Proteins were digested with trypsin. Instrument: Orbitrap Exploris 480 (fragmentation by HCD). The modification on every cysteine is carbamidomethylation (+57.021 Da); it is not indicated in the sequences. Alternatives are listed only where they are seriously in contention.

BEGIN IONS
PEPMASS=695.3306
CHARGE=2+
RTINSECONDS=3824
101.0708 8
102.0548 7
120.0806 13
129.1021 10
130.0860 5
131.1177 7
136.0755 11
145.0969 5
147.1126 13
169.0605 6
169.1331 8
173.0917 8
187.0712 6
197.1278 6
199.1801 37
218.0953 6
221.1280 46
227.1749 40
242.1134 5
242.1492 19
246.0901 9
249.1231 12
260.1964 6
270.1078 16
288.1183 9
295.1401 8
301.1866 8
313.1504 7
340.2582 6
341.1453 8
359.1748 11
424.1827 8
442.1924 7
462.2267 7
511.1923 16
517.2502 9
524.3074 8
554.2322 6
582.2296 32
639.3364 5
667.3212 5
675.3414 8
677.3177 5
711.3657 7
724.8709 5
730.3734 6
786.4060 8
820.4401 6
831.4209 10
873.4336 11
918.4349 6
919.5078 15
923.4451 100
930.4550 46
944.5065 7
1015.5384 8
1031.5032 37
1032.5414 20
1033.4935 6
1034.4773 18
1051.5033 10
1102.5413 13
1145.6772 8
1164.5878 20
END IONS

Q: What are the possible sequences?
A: EGTATGSFDTYLK
Estimated confidence: 0.99

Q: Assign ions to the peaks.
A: y1 +K 147.1126 | y2 +L 260.1964 | y4 +TY 524.3074 | y5 +D 639.3364 | y6 +F 786.4060 | y7 +S 873.4336 | y8 +G 930.4550 | y9 +T 1031.5032 | y10 +A 1102.5413 | b2 +EG 187.0712 | b3 +T 288.1183 | y1-H2O 129.1021 | y1-NH3 130.0860 | b2-H2O 169.0605 | b3-H2O 270.1078 | b4-H2O 341.1453 | b5-H2O 442.1924 | a1 102.0548 | immonium F 120.0806 | immonium Y 136.0755
Probable second peptide in the scan: LIIQPDYQSVSK (2+), giving b2 227.1749 | b3 340.2582 | y6 711.3657 | y8 923.4451 | y9 1051.5033 | y10 1164.5878